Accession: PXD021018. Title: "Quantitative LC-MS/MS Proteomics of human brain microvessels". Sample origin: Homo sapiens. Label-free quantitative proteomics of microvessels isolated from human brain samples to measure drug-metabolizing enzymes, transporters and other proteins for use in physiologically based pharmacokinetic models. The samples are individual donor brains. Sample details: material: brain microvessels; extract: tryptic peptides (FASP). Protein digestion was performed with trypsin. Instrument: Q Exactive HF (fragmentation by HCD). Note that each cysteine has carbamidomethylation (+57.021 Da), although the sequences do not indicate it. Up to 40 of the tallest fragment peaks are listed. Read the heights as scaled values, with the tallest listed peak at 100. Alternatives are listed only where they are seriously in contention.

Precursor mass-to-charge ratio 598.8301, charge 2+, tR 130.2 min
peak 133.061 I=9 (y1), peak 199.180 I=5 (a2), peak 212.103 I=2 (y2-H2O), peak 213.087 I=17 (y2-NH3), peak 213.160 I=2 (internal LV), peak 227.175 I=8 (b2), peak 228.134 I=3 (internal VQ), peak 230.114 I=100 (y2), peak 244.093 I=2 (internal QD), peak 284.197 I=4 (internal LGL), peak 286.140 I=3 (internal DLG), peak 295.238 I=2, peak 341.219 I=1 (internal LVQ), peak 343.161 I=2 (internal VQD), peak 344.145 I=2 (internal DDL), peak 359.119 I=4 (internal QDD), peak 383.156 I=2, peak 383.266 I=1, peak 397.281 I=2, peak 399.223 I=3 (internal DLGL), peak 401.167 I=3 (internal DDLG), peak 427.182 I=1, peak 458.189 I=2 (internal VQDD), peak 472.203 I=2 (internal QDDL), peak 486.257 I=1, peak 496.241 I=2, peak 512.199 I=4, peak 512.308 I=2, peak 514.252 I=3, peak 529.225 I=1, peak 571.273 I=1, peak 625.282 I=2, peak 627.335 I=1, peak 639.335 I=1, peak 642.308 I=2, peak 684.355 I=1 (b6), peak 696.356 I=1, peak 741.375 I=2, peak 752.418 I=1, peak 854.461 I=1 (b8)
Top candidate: ILVQDDLGLPN - 0.99
Modifications: none; Chemical formula: C53H89N13O18; Mass error: +0.7 ppm; Bonds covered: 5 of 10; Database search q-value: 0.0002; Source protein: Nidogen-1 (NID1, P14543); Position in protein: 1102-1112; Residues the ladder does not order: V3-D6, L7-G8